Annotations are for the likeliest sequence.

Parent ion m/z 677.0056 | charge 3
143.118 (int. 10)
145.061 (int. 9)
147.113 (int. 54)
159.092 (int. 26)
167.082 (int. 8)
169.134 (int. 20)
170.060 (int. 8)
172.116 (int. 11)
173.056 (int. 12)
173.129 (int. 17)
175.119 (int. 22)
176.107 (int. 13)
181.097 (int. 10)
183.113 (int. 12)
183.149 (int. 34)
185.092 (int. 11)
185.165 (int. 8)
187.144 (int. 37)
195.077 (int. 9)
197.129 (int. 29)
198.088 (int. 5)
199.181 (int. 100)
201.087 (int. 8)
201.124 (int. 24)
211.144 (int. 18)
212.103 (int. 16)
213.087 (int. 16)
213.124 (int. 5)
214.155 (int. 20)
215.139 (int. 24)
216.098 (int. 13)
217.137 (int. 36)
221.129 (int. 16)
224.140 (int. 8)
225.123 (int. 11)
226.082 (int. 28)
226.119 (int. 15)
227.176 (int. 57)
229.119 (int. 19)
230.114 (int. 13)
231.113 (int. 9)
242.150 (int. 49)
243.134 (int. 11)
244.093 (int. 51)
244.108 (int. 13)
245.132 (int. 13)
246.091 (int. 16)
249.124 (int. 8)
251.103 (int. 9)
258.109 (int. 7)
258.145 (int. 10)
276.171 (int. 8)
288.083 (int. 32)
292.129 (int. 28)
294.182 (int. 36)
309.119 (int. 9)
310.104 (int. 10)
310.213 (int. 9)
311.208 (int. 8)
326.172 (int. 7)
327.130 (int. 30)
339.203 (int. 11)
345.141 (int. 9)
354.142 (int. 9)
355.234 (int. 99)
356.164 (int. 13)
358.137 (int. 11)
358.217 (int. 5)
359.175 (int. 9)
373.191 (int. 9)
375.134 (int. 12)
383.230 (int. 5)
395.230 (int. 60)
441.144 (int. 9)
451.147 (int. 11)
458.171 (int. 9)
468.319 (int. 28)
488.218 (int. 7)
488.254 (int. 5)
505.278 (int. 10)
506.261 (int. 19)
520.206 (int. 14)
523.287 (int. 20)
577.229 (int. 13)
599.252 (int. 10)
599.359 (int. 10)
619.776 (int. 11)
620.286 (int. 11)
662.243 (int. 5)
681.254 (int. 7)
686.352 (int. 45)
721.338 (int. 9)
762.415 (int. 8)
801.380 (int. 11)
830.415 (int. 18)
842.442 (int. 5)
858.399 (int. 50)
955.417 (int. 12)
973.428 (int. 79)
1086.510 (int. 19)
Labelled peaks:
y1 +K 147.113
y2 +F 294.182
y3 +T 395.230
y4 +Q 523.287
y5 +Y 686.352
y6 +D 801.380
y7 +G 858.399
y8 +D 973.428
y9 +I 1086.510
b2 +LL 227.176
b3 +Q 355.234
b4 +L 468.319
b5 +M 599.359
b7 +NE 842.442
y2-H2O 276.171
y4-H2O 505.278
y4-NH3 506.261
y8-H2O 955.417
a2 199.181
int(DGD) 288.083
int(NET-H2O) 327.130
int(NET) 345.141
int(LMN) 359.175
int(QLM) 373.191
int(MNE) 375.134
int(DGDY) 451.147
int(LMNE) 488.218
Proposed sequence: LLQLMNETIDGDYQTFK
Posterior probability: 0.99
Modifications: none; Formula: C90H141N21O30S; Precursor mass error: +3.7 ppm; Matched intensity: 44%; Bond coverage: 14 of 16; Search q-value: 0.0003; Protein: Pyruvate dehydrogenase E1 component (aceE, A0A289G9Q7); Position in protein: 309-325; Protein's organism: Vibrio anguillarum; Precursor neutral mass: 2027.995 Da

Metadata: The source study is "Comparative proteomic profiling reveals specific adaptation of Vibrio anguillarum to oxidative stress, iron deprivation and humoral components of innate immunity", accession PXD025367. The sample derives from Vibrio anguillarum. enzyme=trypsin. The measurements used Q Exactive as the mass spectrometer and HCD for fragmentation.